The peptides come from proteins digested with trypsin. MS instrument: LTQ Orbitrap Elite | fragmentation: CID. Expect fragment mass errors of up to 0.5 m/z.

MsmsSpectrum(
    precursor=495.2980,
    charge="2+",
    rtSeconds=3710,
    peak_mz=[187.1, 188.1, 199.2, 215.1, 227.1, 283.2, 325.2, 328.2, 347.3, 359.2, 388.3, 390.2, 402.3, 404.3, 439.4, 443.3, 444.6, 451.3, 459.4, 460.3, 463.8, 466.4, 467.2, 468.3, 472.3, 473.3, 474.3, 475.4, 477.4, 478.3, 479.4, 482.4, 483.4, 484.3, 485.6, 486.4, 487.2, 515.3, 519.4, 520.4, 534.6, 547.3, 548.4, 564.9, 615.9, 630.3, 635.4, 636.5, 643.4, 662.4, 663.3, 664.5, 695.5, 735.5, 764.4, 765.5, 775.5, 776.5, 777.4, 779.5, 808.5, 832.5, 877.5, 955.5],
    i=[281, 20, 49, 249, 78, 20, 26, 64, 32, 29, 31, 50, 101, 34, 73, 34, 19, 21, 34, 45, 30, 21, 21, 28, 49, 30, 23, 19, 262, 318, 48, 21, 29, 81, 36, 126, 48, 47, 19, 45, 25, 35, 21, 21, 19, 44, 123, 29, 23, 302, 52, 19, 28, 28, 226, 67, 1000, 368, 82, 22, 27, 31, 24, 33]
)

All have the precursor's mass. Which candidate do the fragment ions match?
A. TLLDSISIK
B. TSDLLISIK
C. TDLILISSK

Final answer: A, TLLDSISIK.

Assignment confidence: 99%
Ion assignments: 187.1 -> a2 | 215.1 -> b2 | 328.2 -> b3 | 347.3 -> y3 | 388.3 -> y7(2+) | 460.3 -> y4 | 486.4 -> p-H2O(2+) | 547.3 -> y5 | 643.4 -> b6 | 662.4 -> y6 | 663.3 -> y6 13C | 775.5 -> y7 | 776.5 -> y7 13C